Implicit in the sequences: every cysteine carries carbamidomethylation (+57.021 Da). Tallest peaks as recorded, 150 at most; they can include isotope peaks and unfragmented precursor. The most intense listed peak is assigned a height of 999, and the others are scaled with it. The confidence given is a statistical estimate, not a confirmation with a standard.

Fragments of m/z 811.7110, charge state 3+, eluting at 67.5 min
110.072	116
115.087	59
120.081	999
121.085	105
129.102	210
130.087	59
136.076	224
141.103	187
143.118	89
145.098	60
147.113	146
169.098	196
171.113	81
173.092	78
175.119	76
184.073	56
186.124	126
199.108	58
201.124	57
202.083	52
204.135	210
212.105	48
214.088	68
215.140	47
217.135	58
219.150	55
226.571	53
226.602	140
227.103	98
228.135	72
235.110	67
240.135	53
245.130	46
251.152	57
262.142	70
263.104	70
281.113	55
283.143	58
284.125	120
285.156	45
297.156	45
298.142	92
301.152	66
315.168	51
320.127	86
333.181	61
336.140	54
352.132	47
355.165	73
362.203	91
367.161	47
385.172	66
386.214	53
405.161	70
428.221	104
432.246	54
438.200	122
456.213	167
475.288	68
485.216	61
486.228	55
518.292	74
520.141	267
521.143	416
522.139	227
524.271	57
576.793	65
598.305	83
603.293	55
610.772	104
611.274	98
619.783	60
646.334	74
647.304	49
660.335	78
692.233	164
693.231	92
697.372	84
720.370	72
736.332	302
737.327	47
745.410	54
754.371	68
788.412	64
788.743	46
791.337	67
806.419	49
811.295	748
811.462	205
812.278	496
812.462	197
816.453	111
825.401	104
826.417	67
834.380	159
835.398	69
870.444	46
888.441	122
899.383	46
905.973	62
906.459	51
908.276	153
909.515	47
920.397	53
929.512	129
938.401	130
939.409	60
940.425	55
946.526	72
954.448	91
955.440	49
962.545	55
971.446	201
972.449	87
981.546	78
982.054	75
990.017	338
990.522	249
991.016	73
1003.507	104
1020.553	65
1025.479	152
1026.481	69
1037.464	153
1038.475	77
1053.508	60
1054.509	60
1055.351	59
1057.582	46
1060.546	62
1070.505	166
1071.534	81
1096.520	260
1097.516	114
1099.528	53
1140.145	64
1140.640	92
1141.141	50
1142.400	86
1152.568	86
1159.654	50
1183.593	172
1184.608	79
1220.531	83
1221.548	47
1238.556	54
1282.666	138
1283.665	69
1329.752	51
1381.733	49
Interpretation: EDNRFEFVNSVAAEATEYVDK (0.99)
Monoisotopic mass: 2432.1132 Da
Mass error: -0.8 ppm
Matched intensity: 25%
Bonds covered: 13 of 20
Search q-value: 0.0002
Marked peaks:
120.081 → immonium F
121.085 → immonium F M+1
129.102 → y1-H2O
130.087 → y1-NH3
136.076 → immonium Y
147.113 → y1
262.142 → y2
283.143 → VNS-H2O internal
301.152 → VNS internal
524.271 → y4
598.305 → y11++
610.772 → b10-H2O++
611.274 → b10-H2O++ M+1
619.783 → b10++
754.371 → y6
791.337 → b6
825.401 → y7
920.397 → b7-H2O
938.401 → b7
939.409 → b7 M+1
954.448 → y8
1025.479 → y9
1026.481 → y9 M+1
1037.464 → b8
1038.475 → b8 M+1
1096.520 → y10
1097.516 → y10 M+1
1152.568 → y20++
1220.531 → b10-H2O
1238.556 → b10

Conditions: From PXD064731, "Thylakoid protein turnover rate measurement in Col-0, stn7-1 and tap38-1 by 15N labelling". Sample: Arabidopsis thaliana. Recorded for this sample: strain: Col-0; genotype: wild type; treatment: 15N metabolic labelling. Proteolysis was carried out with trypsin. Instrument: Orbitrap Exploris 240, HCD.